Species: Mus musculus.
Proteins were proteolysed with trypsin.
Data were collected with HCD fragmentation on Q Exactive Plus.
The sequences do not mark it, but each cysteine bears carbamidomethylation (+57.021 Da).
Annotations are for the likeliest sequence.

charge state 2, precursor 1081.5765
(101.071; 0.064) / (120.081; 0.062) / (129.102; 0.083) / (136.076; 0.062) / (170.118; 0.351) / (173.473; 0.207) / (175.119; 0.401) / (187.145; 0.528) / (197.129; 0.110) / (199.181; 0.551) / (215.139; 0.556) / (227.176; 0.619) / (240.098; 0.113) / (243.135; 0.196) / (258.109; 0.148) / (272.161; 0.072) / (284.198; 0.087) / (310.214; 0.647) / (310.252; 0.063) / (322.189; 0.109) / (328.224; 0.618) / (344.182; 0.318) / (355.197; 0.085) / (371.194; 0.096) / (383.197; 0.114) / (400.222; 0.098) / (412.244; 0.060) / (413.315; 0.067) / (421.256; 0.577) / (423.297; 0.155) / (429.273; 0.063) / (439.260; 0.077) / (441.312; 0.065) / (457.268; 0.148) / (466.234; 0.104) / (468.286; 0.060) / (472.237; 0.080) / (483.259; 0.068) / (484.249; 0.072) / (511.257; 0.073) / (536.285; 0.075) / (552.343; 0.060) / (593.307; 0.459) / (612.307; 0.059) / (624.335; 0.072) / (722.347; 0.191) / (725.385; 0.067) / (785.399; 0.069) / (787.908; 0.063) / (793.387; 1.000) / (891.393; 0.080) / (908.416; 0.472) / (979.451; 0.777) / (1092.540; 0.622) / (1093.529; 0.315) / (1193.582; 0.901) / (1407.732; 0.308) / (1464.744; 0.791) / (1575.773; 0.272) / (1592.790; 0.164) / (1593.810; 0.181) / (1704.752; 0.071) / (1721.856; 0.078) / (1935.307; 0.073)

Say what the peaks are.
y7 = 793.387 | y11 = 1193.582 | y13 = 1464.744 | y9 = 979.451 | b3-H2O = 310.214 | y10 = 1092.540 | b2 = 227.176 | b3 = 328.224 | y3 = 421.256 | int. IT = 215.139 | a2 = 199.181 | int. IT-CO = 187.145 | y8 = 908.416 | y5 = 593.307 | y1 = 175.119 | int. TLE = 344.182 | y12 = 1407.732 | y14-NH3 = 1575.773 | int. LE = 243.135 | y6 = 722.347 | y14 = 1592.790 | b4-H2O = 423.297 | int. EQ = 258.109 | int. ITLE = 457.268 | int. EQ-H2O = 240.098 | int. IT-H2O = 197.129 | y2 = 322.189 | int. QGK[hydroxyisobutyryl] = 400.222 | int. LEQ = 371.194 | y8-NH3 = 891.393 | y15 = 1721.856 | y4 = 536.285 | int. GK[hydroxyisobutyryl] = 272.161 | a4 = 413.315 | b4 = 441.312 | Q immonium = 101.071 | int. K[hydroxyisobutyryl]TL = 429.273 | y14-H2O^2 = 787.908 | F immonium = 120.081 | b5-H2O = 552.343

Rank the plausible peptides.
LITLEQGK[hydroxyisobutyryl]TLADAEGDVFR (probable)

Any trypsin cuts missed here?
No site was missed.

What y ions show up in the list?
y1, y2, y3, y4, y5, y6, y7, y8, y9, y10, y11, y12, y13, y14 and y15.

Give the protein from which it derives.
Methylmalonate-semialdehyde/malonate-semialdehyde dehydrogenase [acylating], mitochondrial (Aldh6a1, Q9EQ20), residues 122 to 140.

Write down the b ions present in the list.
b2, b3 and b4.